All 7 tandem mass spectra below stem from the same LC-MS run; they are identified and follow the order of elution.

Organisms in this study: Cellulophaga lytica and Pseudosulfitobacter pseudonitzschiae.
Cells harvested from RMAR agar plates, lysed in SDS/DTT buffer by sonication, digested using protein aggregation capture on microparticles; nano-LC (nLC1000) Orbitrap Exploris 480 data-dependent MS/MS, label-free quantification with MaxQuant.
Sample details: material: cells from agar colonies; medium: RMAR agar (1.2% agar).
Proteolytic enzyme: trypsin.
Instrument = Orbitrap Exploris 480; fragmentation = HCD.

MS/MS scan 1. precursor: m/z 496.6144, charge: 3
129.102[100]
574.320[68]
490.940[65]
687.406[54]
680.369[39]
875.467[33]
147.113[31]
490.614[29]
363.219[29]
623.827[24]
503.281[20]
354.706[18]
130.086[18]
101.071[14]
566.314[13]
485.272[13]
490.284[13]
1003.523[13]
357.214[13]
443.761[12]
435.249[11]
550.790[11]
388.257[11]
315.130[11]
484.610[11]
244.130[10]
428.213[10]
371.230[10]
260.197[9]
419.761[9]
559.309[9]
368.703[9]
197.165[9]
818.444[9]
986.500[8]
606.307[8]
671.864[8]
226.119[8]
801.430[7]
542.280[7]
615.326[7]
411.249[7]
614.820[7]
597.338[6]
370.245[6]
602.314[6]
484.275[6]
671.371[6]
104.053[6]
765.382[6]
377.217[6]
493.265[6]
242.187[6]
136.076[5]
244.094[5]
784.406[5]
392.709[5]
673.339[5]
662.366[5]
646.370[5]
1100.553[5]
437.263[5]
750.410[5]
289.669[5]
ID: KLDKQGMLADQIK [0.99]
Monoisotopic mass: 1486.8177 Da
Explained intensity: 76%
Backbone bonds with an ion: 12 of 12
Protein's organism: Cellulophaga lytica
Peak assignments: 101.07 -> immonium Q, 104.05 -> immonium M, 129.10 -> y1-H2O, 130.09 -> y1-NH3, 147.11 -> y1, 242.19 -> b2, 244.09 -> int(DQ), 244.13 -> int(DK), 260.20 -> y2, 315.13 -> int(ADQ), 357.21 -> b3, 370.25 -> y3-H2O, 371.23 -> y3-NH3, 388.26 -> y3, 392.71 -> b7-NH3 2+, 428.21 -> int(LADQ), 484.28 -> b9-H2O 2+, 485.27 -> y4-H2O, 490.61 -> parent-H2O 3+, 490.94 -> parent-NH3 3+, 493.27 -> y9-H2O 2+, 503.28 -> y4, 542.28 -> b10-NH3 2+, 550.79 -> b10 2+, 566.31 -> y10 2+, 574.32 -> y5, 606.31 -> b11-NH3 2+, 614.82 -> b11 2+, 615.33 -> b11 2+ isotope, 623.83 -> y11 2+, 680.37 -> y12 2+, 687.41 -> y6, 784.41 -> b7-NH3, 801.43 -> b7, 818.44 -> y7, 875.47 -> y8, 986.50 -> y9-NH3, 1003.52 -> y9

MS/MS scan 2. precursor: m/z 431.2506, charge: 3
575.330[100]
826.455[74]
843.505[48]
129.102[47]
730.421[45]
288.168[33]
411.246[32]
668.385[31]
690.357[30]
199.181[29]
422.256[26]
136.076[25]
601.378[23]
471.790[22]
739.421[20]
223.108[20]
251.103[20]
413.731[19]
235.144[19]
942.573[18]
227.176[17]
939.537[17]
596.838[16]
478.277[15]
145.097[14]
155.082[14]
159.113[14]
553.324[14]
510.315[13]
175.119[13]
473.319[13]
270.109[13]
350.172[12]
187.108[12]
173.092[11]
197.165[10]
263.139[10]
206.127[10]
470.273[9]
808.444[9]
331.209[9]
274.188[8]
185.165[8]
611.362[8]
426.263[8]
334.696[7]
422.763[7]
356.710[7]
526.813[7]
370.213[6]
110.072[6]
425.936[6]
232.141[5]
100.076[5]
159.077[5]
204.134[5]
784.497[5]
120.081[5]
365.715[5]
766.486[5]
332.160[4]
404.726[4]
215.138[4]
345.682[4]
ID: VSYVIEQGKIR [0.99]
Monoisotopic mass: 1290.7296 Da
Explained intensity: 29%
Backbone bonds with an ion: 8 of 10
Protein's organism: Cellulophaga lytica
Peak assignments: 136.08 -> immonium Y, 159.11 -> a2, 175.12 -> y1, 187.11 -> b2, 332.16 -> b3-H2O, 350.17 -> b3, 356.71 -> y6-H2O 2+, 365.72 -> y6 2+, 422.26 -> y7 2+, 471.79 -> y8 2+, 473.32 -> y4, 553.32 -> y9 2+, 596.84 -> y10 2+, 601.38 -> y5, 730.42 -> y6, 843.51 -> y7, 942.57 -> y8
Another precursor seems to contribute: KLLISAGTVHVR (3+, m/z 431.94): 274.19 -> y2, 411.25 -> y3, 510.32 -> y4, 611.36 -> y5, 668.39 -> y6, 739.42 -> y7, 784.50 -> b8, 826.46 -> y8, 939.54 -> y9

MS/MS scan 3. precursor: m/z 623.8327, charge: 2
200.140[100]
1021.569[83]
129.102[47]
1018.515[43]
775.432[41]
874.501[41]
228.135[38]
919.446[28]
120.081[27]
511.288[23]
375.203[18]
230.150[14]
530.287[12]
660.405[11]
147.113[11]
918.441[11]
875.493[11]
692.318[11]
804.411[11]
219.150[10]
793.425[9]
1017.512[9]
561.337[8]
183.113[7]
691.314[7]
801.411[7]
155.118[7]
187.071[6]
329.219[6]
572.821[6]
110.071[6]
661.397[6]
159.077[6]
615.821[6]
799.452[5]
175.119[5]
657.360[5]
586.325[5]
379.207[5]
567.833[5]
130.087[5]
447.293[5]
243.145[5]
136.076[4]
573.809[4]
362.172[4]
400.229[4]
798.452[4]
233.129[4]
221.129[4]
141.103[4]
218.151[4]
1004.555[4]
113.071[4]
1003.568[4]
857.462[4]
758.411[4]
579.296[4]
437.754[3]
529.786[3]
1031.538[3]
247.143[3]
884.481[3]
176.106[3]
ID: TKVNLSNWER [0.90]
Monoisotopic mass: 1245.6466 Da
Explained intensity: 6%
Backbone bonds with an ion: 4 of 9
Protein's organism: Cellulophaga lytica
Peak assignments: 175.12 -> y1, 230.15 -> b2, 329.22 -> b3, 691.31 -> y5, 918.44 -> y7, 1017.51 -> y8

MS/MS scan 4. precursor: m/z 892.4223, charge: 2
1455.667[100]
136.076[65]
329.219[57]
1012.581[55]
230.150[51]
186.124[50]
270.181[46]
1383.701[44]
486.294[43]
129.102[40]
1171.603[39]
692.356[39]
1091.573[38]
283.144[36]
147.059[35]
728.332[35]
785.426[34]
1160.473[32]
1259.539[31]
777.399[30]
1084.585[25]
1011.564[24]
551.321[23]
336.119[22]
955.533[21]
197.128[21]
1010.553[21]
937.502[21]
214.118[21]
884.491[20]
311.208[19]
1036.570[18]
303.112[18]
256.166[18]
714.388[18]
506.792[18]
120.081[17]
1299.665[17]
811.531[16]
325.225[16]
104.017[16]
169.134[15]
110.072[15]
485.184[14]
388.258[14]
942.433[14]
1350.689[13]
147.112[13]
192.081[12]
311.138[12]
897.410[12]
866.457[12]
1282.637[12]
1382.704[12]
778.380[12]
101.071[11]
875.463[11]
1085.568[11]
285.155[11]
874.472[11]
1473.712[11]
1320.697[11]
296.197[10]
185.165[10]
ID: YFC[+71.0371]QSEAVAYYLQK [0.90]
Protein's organism: Cellulophaga lytica
Peak assignments: 101.07 -> immonium Q, 120.08 -> immonium F, 129.10 -> y1-H2O, 136.08 -> immonium Y, 147.11 -> y1, 283.14 -> a2, 311.14 -> b2, 388.26 -> y3, 485.18 -> b3, 551.32 -> y4, 714.39 -> y5, 785.43 -> y6, 884.49 -> y7, 955.53 -> y8, 1084.59 -> y9, 1171.60 -> y10, 1282.64 -> y11-NH3, 1299.67 -> y11, 1473.71 -> y12

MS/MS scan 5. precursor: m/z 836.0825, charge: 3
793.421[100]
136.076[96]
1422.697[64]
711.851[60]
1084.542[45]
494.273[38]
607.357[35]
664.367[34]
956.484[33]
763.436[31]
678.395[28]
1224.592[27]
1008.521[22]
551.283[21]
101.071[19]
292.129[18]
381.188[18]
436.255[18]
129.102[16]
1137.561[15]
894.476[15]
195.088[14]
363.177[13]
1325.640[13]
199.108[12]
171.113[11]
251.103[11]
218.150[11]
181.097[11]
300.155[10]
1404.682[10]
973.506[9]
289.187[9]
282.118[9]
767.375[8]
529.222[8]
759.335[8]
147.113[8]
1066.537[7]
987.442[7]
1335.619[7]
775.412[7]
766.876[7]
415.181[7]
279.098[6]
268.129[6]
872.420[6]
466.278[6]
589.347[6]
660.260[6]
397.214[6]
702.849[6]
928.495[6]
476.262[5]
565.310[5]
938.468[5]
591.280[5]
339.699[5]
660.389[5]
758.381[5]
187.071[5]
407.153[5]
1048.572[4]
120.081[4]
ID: GHSVILADYQPTSENMVIDFAAK [0.98]
Monoisotopic mass: 2505.2210 Da
Explained intensity: 94%
Backbone bonds with an ion: 21 of 22
Protein's organism: Cellulophaga lytica
Peak assignments: 101.07 -> immonium Q, 120.08 -> immonium F, 129.10 -> y1-H2O, 136.08 -> immonium Y, 147.11 -> y1, 171.11 -> int(PT-CO), 181.10 -> int(PT-H2O), 187.07 -> int(AD), 195.09 -> b2, 199.11 -> int(PT), 218.15 -> y2, 251.10 -> int(DY-CO), 279.10 -> int(DY), 282.12 -> b3, 289.19 -> y3, 292.13 -> int(YQ), 300.16 -> int(LAD), 339.70 -> b7 2+, 363.18 -> b4-H2O, 381.19 -> b4, 397.21 -> b8 2+, 407.15 -> int(DYQ), 415.18 -> int(PTSE), 436.26 -> y4, 466.28 -> a5, 476.26 -> b5-H2O, 494.27 -> b5, 529.22 -> int(PTSEN), 551.28 -> y5, 589.35 -> b6-H2O, 607.36 -> b6, 660.39 -> b7-H2O, 664.37 -> y6, 678.40 -> b7, 702.85 -> y13-H2O 2+, 711.85 -> y13 2+, 763.44 -> y7, 766.88 -> y14-H2O 2+, 767.38 -> y14-H2O 2+ isotope, 775.41 -> b8-H2O, 793.42 -> b8, 894.48 -> y8, 928.50 -> a9, 938.47 -> b9-H2O, 956.48 -> b9, 1008.52 -> y9, 1066.54 -> b10-H2O, 1084.54 -> b10, 1137.56 -> y10, 1224.59 -> y11, 1325.64 -> y12, 1404.68 -> y13-H2O, 1422.70 -> y13

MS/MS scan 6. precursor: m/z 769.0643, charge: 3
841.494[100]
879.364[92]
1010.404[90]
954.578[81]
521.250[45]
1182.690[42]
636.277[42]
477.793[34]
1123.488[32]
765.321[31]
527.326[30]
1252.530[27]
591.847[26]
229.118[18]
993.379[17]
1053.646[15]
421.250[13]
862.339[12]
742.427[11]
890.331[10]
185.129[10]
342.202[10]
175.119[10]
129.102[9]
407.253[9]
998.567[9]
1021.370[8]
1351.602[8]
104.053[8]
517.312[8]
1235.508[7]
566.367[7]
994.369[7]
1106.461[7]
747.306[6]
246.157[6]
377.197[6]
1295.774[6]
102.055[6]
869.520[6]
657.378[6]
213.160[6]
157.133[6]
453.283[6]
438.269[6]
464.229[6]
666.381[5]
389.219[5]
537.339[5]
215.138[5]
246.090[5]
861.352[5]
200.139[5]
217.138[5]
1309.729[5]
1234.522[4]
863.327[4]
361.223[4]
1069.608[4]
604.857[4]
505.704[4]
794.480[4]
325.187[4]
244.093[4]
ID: LAGFKPAGVIVEIMNEDGSMAR [0.99]
Monoisotopic mass: 2304.1606 Da
Explained intensity: 89%
Backbone bonds with an ion: 17 of 21
Protein's organism: Cellulophaga lytica
Peak assignments: 102.06 -> immonium E, 104.05 -> immonium M, 157.13 -> a2, 175.12 -> y1, 185.13 -> b2, 213.16 -> int(VI), 229.12 -> int(VE), 244.09 -> int(NE), 246.09 -> int(MN), 246.16 -> y2, 325.19 -> int(PAGV), 342.20 -> int(IVE), 361.22 -> a4, 377.20 -> y3, 389.22 -> b4, 421.25 -> b9 2+, 438.27 -> int(PAGVI), 464.23 -> y4, 477.79 -> b10 2+, 505.70 -> y9 2+, 517.31 -> b5, 521.25 -> y5, 527.33 -> b11 2+, 537.34 -> int(PAGVIV), 591.85 -> b12 2+, 636.28 -> y6, 742.43 -> b8, 747.31 -> y7-H2O, 765.32 -> y7, 841.49 -> b9, 861.35 -> y8-H2O, 862.34 -> y8-NH3, 879.36 -> y8, 954.58 -> b10, 993.38 -> y9-NH3, 1010.40 -> y9, 1053.65 -> b11, 1106.46 -> y10-NH3, 1123.49 -> y10, 1182.69 -> b12, 1234.52 -> y11-H2O, 1235.51 -> y11-NH3, 1252.53 -> y11, 1295.77 -> b13, 1351.60 -> y12

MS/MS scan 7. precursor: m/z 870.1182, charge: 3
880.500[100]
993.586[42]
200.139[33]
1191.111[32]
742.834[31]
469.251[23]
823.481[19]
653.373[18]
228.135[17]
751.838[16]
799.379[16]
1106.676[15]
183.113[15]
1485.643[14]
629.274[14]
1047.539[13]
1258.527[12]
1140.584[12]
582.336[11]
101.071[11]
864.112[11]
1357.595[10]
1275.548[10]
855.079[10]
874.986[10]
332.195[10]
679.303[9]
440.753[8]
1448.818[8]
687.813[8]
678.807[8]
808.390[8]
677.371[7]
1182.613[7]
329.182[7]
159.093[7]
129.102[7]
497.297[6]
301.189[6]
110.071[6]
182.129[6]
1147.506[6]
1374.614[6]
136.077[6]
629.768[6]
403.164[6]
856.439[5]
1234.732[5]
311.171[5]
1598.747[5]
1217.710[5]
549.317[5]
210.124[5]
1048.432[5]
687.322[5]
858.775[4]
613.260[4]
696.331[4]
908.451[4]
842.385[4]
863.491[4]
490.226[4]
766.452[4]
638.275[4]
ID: QVTWDMVHYDVQLIGGIALHQGK [0.99]
Monoisotopic mass: 2607.3268 Da
Explained intensity: 88%
Backbone bonds with an ion: 16 of 22
Protein's organism: Cellulophaga lytica
Peak assignments: 101.07 -> a1, 110.07 -> immonium H, 129.10 -> y1-H2O, 136.08 -> immonium Y, 159.09 -> immonium W, 200.14 -> a2, 210.12 -> b2-H2O, 228.14 -> b2, 301.19 -> a3, 311.17 -> b3-H2O, 329.18 -> b3, 332.20 -> y3, 403.16 -> int(TWD), 440.75 -> y9 2+, 469.25 -> y4, 490.23 -> b8-H2O 2+, 497.30 -> y10 2+, 582.34 -> y5, 613.26 -> b5-NH3, 629.27 -> b10-H2O 2+, 629.77 -> b10-NH3 2+, 638.28 -> b10 2+, 653.37 -> y6, 678.81 -> b11-H2O 2+, 679.30 -> b11-NH3 2+, 687.81 -> b11 2+, 742.83 -> b12-H2O 2+, 751.84 -> b12 2+, 766.45 -> y7, 799.38 -> b13-H2O 2+, 808.39 -> b13 2+, 823.48 -> y8, 842.39 -> b7-H2O, 864.11 -> parent-H2O 3+, 874.99 -> y16 2+, 880.50 -> y9, 993.59 -> y10, 1047.54 -> y19 2+, 1106.68 -> y11, 1140.58 -> y20 2+, 1191.11 -> y21 2+, 1217.71 -> y12-NH3, 1234.73 -> y12, 1258.53 -> b10-NH3, 1275.55 -> b10, 1357.60 -> b11-NH3, 1374.61 -> b11, 1448.82 -> y14, 1485.64 -> b12-NH3, 1598.75 -> b13-NH3